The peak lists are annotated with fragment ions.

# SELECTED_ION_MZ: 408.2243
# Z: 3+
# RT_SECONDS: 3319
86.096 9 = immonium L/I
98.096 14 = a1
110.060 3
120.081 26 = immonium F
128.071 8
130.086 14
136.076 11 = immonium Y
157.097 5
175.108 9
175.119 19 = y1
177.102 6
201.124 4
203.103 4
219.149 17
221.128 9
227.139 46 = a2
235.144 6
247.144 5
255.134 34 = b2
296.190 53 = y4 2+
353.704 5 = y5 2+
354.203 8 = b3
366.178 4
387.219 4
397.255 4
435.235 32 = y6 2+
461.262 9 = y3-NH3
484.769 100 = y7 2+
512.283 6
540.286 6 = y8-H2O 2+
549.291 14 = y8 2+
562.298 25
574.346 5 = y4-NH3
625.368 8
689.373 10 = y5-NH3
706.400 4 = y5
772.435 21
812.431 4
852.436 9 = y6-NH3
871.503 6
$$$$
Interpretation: (+26)-VEVYDIFRR
ID confidence: 85%
Mods: an acetaldehyde adduct on the N-terminus
Mass error: +0.4 ppm
Intensity explained: 71%
Protein's organism: Caenorhabditis elegans
Precursor neutral mass: 1221.651 Da
Residues whose order the peaks leave open: I6-R8

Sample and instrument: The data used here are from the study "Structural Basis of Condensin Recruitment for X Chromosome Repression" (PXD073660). Organism(s): Caenorhabditis elegans. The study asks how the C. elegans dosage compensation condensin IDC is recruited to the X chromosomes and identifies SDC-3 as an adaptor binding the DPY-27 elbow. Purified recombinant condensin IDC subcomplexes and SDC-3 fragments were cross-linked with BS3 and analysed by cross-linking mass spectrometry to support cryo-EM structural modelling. Proteolytic enzyme: trypsin. The peptides were measured on Orbitrap Ascend.